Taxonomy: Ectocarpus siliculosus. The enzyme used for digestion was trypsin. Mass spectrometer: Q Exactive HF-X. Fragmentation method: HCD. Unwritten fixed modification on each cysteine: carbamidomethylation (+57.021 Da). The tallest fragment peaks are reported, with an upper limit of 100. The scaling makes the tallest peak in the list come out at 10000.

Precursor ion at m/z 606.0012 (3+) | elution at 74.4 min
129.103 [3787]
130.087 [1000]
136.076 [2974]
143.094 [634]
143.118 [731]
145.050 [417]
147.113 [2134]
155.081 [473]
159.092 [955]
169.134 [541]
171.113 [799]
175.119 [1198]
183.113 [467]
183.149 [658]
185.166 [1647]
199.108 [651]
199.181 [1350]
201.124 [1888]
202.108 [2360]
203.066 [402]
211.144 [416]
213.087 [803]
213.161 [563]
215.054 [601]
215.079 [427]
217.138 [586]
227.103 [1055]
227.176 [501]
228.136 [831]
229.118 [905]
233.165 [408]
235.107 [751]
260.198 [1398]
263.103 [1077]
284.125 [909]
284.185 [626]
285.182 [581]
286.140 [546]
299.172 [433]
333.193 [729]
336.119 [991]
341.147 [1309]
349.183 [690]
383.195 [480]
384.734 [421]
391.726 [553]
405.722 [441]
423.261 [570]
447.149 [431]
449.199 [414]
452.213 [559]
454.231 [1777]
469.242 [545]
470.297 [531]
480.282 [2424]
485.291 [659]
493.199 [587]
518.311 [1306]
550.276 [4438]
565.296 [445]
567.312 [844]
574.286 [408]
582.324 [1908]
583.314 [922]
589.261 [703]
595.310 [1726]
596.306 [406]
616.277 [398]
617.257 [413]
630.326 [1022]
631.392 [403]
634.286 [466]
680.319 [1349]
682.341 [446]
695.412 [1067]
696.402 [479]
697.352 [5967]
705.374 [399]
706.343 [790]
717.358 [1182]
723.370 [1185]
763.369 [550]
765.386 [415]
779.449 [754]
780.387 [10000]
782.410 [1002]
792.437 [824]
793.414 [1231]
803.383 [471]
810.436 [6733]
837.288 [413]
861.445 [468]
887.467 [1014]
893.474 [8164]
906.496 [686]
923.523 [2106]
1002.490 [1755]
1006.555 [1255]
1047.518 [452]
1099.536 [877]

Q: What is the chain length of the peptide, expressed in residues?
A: 16 residues in total.

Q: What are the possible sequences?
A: DLKPENLLLGQDGYLK (very strong, 99%)

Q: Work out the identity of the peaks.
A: 147.113 [y1]; 260.198 [y2]; 423.261 [y3]; 480.282 [y4]; 595.310 [y5]; 723.370 [y6]; 780.387 [y7]; 893.474 [y8]; 1006.555 [y9]; 229.118 [b2]; 583.314 [b5]; 697.352 [b6]; 349.183 [b6²⁺]; 810.436 [b7]; 405.722 [b7²⁺]; 923.523 [b8]; 129.103 [y1-H2O]; 130.087 [y1-NH3]; 706.343 [y6-NH3]; 763.369 [y7-NH3]; 565.296 [b5-H2O]; 793.414 [b7-NH3]; 906.496 [b8-NH3]; 201.124 [a2]; 143.118 [internal-LG-CO]; 171.113 [internal-LG]; 199.108 [internal-PE-CO]; 199.181 [internal-LL-CO]; 227.103 [internal-PE]; 227.176 [internal-LL]; 228.136 [internal-NL]; 299.172 [internal-LGQ]; 336.119 [internal-DGY]; 341.147 [internal-PEN]; 454.231 [internal-PENL]; 469.242 [internal-KPEN]; 567.312 [internal-PENLL]; 136.076 [imm. Y]

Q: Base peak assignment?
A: The m/z 780.387 peak is y7, meaning the last 7 residues (GQDGYLK), charge 1+.

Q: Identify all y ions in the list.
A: y1, y2, y3, y4, y5, y6, y7, y8 and y9.